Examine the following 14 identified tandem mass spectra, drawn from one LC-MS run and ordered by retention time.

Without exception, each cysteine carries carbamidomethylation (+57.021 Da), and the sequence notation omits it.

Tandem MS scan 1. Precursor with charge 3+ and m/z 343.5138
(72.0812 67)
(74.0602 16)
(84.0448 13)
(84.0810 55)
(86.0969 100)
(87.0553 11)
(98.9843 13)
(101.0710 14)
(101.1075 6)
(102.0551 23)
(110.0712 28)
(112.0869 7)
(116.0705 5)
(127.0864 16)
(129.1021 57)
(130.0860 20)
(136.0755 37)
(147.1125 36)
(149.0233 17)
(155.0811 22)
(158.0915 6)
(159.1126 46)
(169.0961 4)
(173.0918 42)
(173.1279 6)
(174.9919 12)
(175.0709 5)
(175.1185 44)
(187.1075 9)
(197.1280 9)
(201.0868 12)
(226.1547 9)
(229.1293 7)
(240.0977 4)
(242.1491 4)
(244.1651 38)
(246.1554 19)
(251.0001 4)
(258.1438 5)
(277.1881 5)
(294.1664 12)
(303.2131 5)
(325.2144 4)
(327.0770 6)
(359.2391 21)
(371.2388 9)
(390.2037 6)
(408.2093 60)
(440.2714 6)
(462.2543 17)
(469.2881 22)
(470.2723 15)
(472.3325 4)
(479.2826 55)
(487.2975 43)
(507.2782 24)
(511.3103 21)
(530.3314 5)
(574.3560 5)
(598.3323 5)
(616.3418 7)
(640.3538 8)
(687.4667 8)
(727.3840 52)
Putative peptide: RHNVYDPK
Confidence: high, 98%
Could also be: n/a
PTMs: none
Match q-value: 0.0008
Order not shown by the fragments: R1-H2, Y5-D6
Fragment matches:
| m/z | ion |
|---|---|
| 72.0812 | immonium V |
| 408.2093 | b3+ |
| 129.1021 | y1-H2O+ |
| 84.0810 | immonium K-NH3 |
| 479.2826 | a4+ |
| 244.1651 | y2+ |
| 136.0755 | immonium Y |
| 147.1125 | y1+ |
| 110.0712 | immonium H |
| 507.2782 | b4+ |
| 130.0860 | y1-NH3+ |
| 74.0602 | y1++ |
| 294.1664 | b2+ |
| 87.0553 | immonium N |
| 226.1547 | y2-H2O+ |
| 112.0869 | immonium R-NH3 |
| 101.1075 | immonium K |
Further peaks fit a co-eluting peptide: LSVSEAHKR/3 at m/z 342.86, with y1+ 175.1185, y2+ 303.2131, y3+ 440.2714, y4+ 511.3103, y5+ 640.3538, y6+ 727.3840

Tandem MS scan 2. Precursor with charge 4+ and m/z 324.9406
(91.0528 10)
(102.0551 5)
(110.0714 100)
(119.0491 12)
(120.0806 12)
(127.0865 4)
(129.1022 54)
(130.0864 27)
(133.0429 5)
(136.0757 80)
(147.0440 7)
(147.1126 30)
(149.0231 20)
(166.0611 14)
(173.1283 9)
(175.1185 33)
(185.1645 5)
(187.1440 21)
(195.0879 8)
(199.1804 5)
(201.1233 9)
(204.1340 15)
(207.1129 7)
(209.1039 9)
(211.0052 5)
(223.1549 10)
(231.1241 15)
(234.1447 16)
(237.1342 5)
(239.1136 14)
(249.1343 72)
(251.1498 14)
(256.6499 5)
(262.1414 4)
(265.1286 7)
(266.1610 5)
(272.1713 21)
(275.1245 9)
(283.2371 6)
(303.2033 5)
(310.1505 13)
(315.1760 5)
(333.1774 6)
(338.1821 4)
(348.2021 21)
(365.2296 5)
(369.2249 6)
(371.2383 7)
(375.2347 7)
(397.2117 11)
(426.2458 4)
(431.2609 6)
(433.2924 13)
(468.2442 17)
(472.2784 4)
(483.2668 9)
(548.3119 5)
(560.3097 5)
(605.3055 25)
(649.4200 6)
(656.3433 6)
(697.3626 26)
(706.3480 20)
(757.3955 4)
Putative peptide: KHVIITHAYSK
Confidence: high, 99%
Could also be: n/a
PTMs: none
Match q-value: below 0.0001
Protein match: Rab GTPase domain-containing protein (A0A3Q0KDD7)
Order not shown by the fragments: K1-H2
Fragment matches:
| m/z | ion |
|---|---|
| 110.0714 | immonium H |
| 136.0757 | immonium Y |
| 249.1343 | b2-NH3+ |
| 129.1022 | y1-H2O+ |
| 147.1126 | y1+ |
| 130.0864 | y1-NH3+ |
| 605.3055 | y5+ |
| 348.2021 | b3-NH3+ |
| 706.3480 | y6+ |
| 468.2442 | y4+ |
| 234.1447 | y2+ |
| 239.1136 | int TH |
| 310.1505 | int THA |
| 397.2117 | y3+ |
| 209.1039 | int HA |
| 365.2296 | b3+ |
| 266.1610 | b2+ |
| 237.1342 | int HV |
Further peaks fit a co-eluting peptide: SLHGPGGPPR/3 at m/z 325.51, with y1+ 175.1185, b2+ 201.1233, y2+ 272.1713, b3+ 338.1821, y3+ 369.2249, y4+ 426.2458, y5+ 483.2668

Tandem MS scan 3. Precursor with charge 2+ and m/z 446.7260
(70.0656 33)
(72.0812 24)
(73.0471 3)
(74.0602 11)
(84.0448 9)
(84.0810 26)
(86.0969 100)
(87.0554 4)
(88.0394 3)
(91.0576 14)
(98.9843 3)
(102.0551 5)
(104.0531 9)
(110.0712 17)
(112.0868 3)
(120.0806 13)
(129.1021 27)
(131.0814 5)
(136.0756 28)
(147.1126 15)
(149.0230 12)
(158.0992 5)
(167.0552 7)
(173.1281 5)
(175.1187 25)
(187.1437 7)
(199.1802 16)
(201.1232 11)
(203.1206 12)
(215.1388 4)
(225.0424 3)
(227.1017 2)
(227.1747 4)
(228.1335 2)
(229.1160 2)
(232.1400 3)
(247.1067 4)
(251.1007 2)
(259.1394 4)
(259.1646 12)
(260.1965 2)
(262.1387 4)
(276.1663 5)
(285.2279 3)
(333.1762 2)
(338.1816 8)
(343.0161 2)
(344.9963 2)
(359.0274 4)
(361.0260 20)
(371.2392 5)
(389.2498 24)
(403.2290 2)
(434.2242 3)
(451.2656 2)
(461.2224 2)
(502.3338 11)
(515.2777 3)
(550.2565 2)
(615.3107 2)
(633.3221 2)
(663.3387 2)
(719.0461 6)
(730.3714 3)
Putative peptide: MVLDTADK
Confidence: fairly high, 95%
Could also be: n/a
PTMs: none
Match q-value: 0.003
Order not shown by the fragments: M1-D4
Fragment matches:
| m/z | ion |
|---|---|
| 86.0969 | immonium L/I |
| 129.1021 | y1-H2O+ |
| 84.0810 | immonium K-NH3 |
| 72.0812 | immonium V |
| 147.1126 | y1+ |
| 203.1206 | a2+ |
| 74.0602 | immonium T |
| 104.0531 | immonium M |
| 262.1387 | y2+ |
| 88.0394 | immonium D |
| 434.2242 | y4+ |
| 333.1762 | y3+ |

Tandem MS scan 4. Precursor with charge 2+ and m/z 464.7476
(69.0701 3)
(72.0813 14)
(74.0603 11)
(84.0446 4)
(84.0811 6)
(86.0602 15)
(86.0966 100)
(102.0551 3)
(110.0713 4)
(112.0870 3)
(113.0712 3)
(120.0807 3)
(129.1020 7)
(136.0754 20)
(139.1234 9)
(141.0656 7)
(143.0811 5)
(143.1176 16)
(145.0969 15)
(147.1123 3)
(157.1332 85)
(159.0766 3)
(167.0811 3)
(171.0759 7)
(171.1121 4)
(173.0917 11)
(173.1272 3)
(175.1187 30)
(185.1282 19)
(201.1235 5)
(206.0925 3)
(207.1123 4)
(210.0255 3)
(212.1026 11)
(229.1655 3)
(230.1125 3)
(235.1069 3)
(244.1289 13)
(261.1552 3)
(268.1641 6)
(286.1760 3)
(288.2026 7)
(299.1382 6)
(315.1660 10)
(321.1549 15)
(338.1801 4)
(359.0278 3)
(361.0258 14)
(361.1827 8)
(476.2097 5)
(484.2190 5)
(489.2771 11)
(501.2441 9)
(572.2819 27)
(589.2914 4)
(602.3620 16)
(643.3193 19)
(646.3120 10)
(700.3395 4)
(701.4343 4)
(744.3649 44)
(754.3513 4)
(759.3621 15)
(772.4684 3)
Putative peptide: AITAAYYR
Confidence: high, 99%
Could also be: n/a
PTMs: none
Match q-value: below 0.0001
Order not shown by the fragments: A1-I2
Fragment matches:
| m/z | ion |
|---|---|
| 86.0966 | immonium L/I |
| 157.1332 | a2+ |
| 744.3649 | y6+ |
| 175.1187 | y1+ |
| 572.2819 | y4+ |
| 136.0754 | immonium Y |
| 643.3193 | y5+ |
| 185.1282 | b2+ |
| 321.1549 | y2-NH3+ |
| 145.0969 | int TA-CO |
| 244.1289 | int TAA |
| 173.0917 | int TA |
| 74.0603 | immonium T |
| 501.2441 | y3+ |
| 268.1641 | b3-H2O+ |
| 484.2190 | y3-NH3+ |
| 143.0811 | int AA |
| 338.1801 | y2+ |
| 207.1123 | int AY-CO |
| 286.1760 | b3+ |
| 112.0870 | immonium R-NH3 |
| 235.1069 | int AY |

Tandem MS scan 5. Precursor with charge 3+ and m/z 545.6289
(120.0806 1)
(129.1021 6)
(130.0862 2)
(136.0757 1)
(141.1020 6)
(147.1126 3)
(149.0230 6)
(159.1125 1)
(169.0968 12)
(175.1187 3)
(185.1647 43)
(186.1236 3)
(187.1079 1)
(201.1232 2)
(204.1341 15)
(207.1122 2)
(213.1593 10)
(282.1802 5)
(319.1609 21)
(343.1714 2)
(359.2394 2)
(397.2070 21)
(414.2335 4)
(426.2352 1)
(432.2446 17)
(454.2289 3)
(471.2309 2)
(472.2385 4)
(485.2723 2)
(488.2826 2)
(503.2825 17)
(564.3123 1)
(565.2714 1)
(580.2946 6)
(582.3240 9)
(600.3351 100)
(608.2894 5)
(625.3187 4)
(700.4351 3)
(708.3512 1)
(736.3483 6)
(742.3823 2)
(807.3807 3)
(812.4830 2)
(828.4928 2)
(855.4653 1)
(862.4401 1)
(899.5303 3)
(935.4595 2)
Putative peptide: ARDQHQAQVIEALR
Confidence: fairly high, 90%
Could also be: n/a
PTMs: none
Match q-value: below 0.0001
Order not shown by the fragments: A1-D3, V9-I10, A12-L13
Fragment matches:
| m/z | ion |
|---|---|
| 580.2946 | a5+ |
| 736.3483 | b6+ |
| 608.2894 | b5+ |
| 807.3807 | b7+ |
| 175.1187 | y1+ |
| 899.5303 | y8+ |
| 700.4351 | y6+ |
| 828.4928 | y7+ |
| 343.1714 | b3+ |
| 488.2826 | y4+ |
| 359.2394 | y3+ |
| 471.2309 | b4+ |
| 708.3512 | a6+ |

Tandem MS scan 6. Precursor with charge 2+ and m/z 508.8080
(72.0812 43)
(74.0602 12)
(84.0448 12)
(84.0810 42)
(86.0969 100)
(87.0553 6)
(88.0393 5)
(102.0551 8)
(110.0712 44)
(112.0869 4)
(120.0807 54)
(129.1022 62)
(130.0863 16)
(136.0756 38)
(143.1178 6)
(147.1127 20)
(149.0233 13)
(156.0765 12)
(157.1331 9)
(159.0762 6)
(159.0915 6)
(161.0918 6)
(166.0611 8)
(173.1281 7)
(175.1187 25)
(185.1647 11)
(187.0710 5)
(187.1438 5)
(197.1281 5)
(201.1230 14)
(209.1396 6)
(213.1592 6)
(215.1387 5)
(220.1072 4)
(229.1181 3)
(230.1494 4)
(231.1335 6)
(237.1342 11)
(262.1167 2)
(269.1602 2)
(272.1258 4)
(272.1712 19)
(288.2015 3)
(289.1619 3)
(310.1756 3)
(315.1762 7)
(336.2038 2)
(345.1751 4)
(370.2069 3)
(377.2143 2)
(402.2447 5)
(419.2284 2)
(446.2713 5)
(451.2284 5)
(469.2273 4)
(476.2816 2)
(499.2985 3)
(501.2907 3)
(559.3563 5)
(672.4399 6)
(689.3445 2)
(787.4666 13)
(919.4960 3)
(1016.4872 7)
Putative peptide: TKDLISALR
Confidence: high, 99%
Could also be: n/a
PTMs: none
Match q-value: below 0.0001
Order not shown by the fragments: T1-K2, S6-A7
Fragment matches:
| m/z | ion |
|---|---|
| 86.0969 | immonium L/I |
| 84.0810 | immonium K-NH3 |
| 175.1187 | y1+ |
| 787.4666 | y7+ |
| 74.0602 | a1+ |
| 672.4399 | y6+ |
| 446.2713 | y4+ |
| 88.0393 | immonium D |
| 559.3563 | y5+ |
| 112.0869 | immonium R-NH3 |
| 345.1751 | b3+ |
| 230.1494 | b2+ |
| 288.2015 | y2+ |

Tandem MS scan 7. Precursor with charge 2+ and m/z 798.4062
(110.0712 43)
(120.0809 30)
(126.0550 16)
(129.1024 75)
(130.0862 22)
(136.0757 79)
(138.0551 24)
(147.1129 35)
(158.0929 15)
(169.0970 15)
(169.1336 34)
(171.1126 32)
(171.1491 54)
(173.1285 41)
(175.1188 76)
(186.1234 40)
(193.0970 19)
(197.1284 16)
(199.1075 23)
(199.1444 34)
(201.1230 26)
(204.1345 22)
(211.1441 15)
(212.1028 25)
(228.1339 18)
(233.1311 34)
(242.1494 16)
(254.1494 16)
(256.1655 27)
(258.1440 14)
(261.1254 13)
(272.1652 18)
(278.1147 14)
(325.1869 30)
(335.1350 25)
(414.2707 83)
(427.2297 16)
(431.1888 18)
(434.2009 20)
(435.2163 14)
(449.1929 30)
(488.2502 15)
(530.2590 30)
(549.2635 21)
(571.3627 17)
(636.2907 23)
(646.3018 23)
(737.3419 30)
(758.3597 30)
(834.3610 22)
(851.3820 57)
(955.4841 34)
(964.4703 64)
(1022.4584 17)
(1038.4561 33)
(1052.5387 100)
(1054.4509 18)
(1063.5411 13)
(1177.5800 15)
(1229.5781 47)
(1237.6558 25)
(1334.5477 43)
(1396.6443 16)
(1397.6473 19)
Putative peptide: VVGYNVINTSNNSSK
Confidence: high, 99%
Could also be: n/a
PTMs: none
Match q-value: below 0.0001
Protein match: Putative multiple pdz domain protein (A0A3Q0KQL5)
Order not shown by the fragments: N12-S14
Fragment matches:
| m/z | ion |
|---|---|
| 136.0757 | immonium Y |
| 129.1024 | y1-H2O+ |
| 964.4703 | y9+ |
| 851.3820 | y8+ |
| 171.1491 | a2+ |
| 147.1129 | y1+ |
| 199.1444 | b2+ |
| 737.3419 | y7+ |
| 256.1655 | b3+ |
| 335.1350 | int GYN |
| 636.2907 | y6+ |
| 834.3610 | y8-NH3+ |
| 130.0862 | y1-NH3+ |
| 549.2635 | y5+ |
| 434.2009 | int VGYN |
| 1397.6473 | y13+ |
| 1177.5800 | y11+ |
| 435.2163 | y4+ |
| 1063.5411 | y10+ |

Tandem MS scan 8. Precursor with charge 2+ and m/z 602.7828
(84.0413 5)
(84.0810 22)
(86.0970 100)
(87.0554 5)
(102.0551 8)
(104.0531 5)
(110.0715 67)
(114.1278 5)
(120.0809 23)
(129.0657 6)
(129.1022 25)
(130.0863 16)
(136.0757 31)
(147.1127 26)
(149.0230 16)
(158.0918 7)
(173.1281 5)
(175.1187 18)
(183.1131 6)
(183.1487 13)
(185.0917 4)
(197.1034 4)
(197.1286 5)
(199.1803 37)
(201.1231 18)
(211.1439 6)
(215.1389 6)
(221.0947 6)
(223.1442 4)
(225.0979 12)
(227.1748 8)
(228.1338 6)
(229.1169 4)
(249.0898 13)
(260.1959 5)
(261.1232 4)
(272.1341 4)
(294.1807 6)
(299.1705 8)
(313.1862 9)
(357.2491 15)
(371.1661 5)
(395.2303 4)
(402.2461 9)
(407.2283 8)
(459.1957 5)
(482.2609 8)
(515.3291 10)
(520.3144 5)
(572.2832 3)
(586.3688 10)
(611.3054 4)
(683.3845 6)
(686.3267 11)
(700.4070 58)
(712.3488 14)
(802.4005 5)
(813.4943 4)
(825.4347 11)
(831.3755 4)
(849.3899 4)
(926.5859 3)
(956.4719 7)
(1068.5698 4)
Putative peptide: M[+15.9949]TMLTESTFK
Confidence: high, 99%
Could also be: n/a
PTMs: oxidation on M1
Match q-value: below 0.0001
Protein match: 14 kDa fatty acid-binding protein (P29498)
Order not shown by the fragments: M1-T2
Fragment matches:
| m/z | ion |
|---|---|
| 86.0970 | immonium L/I |
| 147.1127 | y1+ |
| 129.1022 | y1-H2O+ |
| 120.0809 | immonium F |
| 84.0810 | immonium K-NH3 |
| 130.0863 | y1-NH3+ |
| 712.3488 | y6+ |
| 249.0898 | b2+ |
| 825.4347 | y7+ |
| 102.0551 | immonium E |
| 482.2609 | y4+ |
| 956.4719 | y8+ |
| 294.1807 | y2+ |
| 221.0947 | a2+ |
| 104.0531 | immonium M |
| 611.3054 | y5+ |
| 185.0917 | b2-CH4SO+ |
| 395.2303 | y3+ |
Further peaks fit a co-eluting peptide: HSSFINYPIK/2 at m/z 603.32, with b2+ 225.0979, y2+ 260.1959, y3+ 357.2491, b4+ 459.1957, y4+ 520.3144, b5+ 572.2832, b6+ 686.3267, b7+ 849.3899, y9+ 1068.5698

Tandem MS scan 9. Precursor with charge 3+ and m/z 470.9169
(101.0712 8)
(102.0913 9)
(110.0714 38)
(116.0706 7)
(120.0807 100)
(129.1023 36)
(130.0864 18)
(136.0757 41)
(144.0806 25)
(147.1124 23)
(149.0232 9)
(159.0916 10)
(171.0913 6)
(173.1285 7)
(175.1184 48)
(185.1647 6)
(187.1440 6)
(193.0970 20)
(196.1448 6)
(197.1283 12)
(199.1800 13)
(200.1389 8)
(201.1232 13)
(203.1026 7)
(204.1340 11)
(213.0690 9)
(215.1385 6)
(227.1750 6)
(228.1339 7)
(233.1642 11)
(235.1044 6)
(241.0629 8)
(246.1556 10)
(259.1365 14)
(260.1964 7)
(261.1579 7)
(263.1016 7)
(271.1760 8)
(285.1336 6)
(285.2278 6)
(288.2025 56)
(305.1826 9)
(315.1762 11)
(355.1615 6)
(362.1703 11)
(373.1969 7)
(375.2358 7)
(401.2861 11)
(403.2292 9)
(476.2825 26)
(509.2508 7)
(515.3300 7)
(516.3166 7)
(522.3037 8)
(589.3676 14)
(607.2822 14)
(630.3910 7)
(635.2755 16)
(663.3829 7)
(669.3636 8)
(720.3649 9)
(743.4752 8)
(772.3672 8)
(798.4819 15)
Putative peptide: FSRDEIFLDIR
Confidence: high, 99%
Could also be: n/a
PTMs: none
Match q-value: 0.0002
Protein match: DUF2013 domain-containing protein (A0A3Q0KL88)
Order not shown by the fragments: F1-S2, R3-E5
Fragment matches:
| m/z | ion |
|---|---|
| 120.0807 | immonium F |
| 288.2025 | y2+ |
| 175.1184 | y1+ |
| 635.2755 | b5+ |
| 607.2822 | a5+ |
| 403.2292 | y3+ |
| 271.1760 | y2-NH3+ |
| 663.3829 | y5+ |
| 373.1969 | b3-H2O+ |
| 516.3166 | y4+ |
| 235.1044 | b2+ |

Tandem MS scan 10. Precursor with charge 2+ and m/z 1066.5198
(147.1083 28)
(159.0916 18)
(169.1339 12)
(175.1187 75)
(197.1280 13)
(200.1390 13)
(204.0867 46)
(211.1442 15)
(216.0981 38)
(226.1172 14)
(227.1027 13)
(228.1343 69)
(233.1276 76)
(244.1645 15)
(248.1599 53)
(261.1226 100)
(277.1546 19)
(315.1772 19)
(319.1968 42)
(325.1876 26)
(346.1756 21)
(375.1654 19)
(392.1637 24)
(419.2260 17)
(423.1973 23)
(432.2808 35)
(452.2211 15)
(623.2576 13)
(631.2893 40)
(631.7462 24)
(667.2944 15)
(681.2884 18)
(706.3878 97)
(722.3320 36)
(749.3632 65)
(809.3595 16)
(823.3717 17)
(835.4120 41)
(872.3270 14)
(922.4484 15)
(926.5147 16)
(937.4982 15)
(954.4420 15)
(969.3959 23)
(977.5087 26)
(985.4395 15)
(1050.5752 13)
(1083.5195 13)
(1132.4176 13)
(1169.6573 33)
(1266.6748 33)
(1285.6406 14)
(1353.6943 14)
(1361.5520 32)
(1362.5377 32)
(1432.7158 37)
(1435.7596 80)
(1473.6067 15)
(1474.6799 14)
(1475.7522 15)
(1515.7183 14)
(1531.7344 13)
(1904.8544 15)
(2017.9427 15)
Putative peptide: INPYMCSPCHVEVILATK
Confidence: fairly high, 90%
Could also be: n/a
PTMs: only the fixed ones
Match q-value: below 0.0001
Order not shown by the fragments: I1-N2, Y4-C6, P8-I14, T17-K18
Fragment matches:
| m/z | ion |
|---|---|
| 228.1343 | b2+ |
| 248.1599 | y2+ |
| 319.1968 | y3+ |
| 432.2808 | y4+ |
| 1266.6748 | y11+ |
| 325.1876 | b3+ |
| 1353.6943 | y12+ |
| 200.1390 | a2+ |

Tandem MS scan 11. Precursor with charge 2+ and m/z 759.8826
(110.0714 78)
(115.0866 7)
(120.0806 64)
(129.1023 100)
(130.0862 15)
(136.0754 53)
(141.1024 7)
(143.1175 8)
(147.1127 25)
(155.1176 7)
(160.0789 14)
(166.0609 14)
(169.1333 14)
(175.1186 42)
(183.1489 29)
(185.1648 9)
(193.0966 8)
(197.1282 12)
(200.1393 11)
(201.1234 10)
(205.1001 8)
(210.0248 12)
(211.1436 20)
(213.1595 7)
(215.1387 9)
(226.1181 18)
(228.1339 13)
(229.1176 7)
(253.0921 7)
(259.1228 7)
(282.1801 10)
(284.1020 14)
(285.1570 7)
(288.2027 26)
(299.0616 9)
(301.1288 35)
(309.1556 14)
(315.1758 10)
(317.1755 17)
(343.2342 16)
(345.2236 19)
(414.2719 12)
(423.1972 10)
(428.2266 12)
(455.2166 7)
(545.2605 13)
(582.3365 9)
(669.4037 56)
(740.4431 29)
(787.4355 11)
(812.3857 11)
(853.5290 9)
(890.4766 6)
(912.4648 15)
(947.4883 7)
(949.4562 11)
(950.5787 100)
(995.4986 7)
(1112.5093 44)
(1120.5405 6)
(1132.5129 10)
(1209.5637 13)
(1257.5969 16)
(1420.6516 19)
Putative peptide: MTDDGVLMLEAPVK
Confidence: fairly high, 90%
Could also be: n/a
PTMs: none
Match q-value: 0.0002
Order not shown by the fragments: M1-L7, M8-E10, P12-V13
Fragment matches:
| m/z | ion |
|---|---|
| 129.1023 | y1-H2O+ |
| 147.1127 | y1+ |
| 343.2342 | y3+ |
| 130.0862 | y1-NH3+ |
| 414.2719 | y4+ |
| 787.4355 | y7+ |
| 205.1001 | a2+ |

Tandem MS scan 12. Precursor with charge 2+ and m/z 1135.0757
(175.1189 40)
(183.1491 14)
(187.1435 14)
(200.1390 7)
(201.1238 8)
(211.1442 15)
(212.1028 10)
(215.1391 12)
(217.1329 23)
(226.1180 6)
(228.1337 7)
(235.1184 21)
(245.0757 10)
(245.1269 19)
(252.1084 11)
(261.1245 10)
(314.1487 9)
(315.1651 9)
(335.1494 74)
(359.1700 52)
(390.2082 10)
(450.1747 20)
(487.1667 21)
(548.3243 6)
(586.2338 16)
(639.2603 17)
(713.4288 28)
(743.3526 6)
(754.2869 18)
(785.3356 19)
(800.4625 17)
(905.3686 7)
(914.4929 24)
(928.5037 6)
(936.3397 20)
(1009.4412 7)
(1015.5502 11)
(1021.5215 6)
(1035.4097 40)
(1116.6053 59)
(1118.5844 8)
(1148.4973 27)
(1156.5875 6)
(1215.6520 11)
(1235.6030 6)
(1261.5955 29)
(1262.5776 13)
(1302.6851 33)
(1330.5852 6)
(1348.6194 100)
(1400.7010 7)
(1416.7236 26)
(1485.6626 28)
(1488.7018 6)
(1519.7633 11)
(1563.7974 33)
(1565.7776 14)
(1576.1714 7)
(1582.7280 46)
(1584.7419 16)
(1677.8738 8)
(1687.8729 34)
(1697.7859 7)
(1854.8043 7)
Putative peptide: TLGSSM[+15.9949]LFNSVTSQSPLLTNR
Confidence: high, 99%
Could also be: n/a
PTMs: oxidation on M6
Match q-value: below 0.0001
Order not shown by the fragments: T1-L2, G3-L7, P16-L18, T19-N20
Fragment matches:
| m/z | ion |
|---|---|
| 1116.6053 | y10+ |
| 175.1189 | y1+ |
| 1563.7974 | y14+ |
| 1302.6851 | y12+ |
| 713.4288 | y6+ |
| 1416.7236 | y13+ |
| 800.4625 | y7+ |
| 187.1435 | a2+ |
| 215.1391 | b2+ |
| 1215.6520 | y11+ |
| 1015.5502 | y9+ |
| 390.2082 | y3+ |
| 928.5037 | y8+ |

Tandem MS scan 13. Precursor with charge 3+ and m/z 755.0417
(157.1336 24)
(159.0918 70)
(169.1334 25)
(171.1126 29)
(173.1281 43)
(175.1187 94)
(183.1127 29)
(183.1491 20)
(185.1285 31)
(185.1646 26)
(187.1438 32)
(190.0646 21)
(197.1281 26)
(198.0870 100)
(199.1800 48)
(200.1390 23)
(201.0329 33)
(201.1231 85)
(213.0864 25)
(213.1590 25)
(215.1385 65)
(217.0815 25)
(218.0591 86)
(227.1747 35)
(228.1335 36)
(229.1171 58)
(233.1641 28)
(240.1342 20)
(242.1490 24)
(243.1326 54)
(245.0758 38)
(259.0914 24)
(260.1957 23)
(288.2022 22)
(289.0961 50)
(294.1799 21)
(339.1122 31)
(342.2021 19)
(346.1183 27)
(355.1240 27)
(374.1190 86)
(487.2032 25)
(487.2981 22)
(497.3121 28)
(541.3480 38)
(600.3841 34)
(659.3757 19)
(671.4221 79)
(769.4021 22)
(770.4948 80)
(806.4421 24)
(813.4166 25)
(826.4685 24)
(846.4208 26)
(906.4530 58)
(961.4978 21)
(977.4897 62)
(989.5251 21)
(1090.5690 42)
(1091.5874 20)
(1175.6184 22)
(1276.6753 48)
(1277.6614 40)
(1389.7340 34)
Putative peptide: GCAVDEEILSVIAHELGHWK
Confidence: fairly high, 90%
Could also be: n/a
PTMs: only the fixed ones
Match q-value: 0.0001
Protein match: CAAX prenyl protease (G4VC95)
Order not shown by the fragments: G1-C2, V4-L9, S10-V11, E15-K20
Fragment matches:
| m/z | ion |
|---|---|
| 218.0591 | b2+ |
| 159.0918 | immonium W |
| 977.4897 | y8+ |
| 906.4530 | y7+ |
| 289.0961 | b3+ |
| 1276.6753 | y11+ |
| 1090.5690 | y9+ |
| 769.4021 | y6+ |
| 190.0646 | a2+ |

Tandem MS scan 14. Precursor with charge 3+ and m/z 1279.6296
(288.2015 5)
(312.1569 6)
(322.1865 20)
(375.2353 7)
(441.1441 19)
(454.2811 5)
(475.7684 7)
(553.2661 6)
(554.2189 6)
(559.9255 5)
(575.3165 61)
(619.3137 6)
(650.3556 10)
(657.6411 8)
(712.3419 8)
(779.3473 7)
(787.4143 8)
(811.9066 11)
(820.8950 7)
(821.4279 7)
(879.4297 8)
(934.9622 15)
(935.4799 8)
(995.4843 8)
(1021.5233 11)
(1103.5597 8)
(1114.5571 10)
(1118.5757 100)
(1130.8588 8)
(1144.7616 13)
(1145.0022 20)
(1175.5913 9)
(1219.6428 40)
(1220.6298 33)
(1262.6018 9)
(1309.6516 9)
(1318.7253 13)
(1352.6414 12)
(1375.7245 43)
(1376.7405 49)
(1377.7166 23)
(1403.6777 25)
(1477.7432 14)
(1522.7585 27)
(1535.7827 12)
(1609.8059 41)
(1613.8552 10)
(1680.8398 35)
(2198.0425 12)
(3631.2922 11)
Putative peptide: IHALSQHLDSYSSLSLDSMAASFGVTPAFLDAELSR
Confidence: fairly high, 90%
Could also be: n/a
PTMs: none
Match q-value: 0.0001
Protein match: 26S proteasome non-ATPase regulatory subunit 6 (G4VGE8)
Order not shown by the fragments: I1-A3, L4-Q6, L8-S12, S13-S15, L16-A20, A28-D31, A32-E33, L34-R36
Fragment matches:
| m/z | ion |
|---|---|
| 1118.5757 | y10+ |
| 575.3165 | y5+ |
| 1375.7245 | y13+ |
| 1609.8059 | y15+ |
| 1219.6428 | y11+ |
| 1680.8398 | y16+ |
| 1522.7585 | y14+ |
| 322.1865 | b3+ |
| 1318.7253 | y12+ |
| 2198.0425 | y21+ |
| 1352.6414 | b12+ |
| 811.9066 | b15-NH3++ |
| 1021.5233 | y9+ |
| 650.3556 | b6+ |
| 1114.5571 | b21++ |
| 1309.6516 | b25++ |
| 787.4143 | b7+ |
| 375.2353 | y3+ |

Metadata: Organism of origin: Schistosoma mansoni. The sample: material: male head; time: adult, 45 days after mouse infection; sex: male. The proteins underwent trypsin digestion.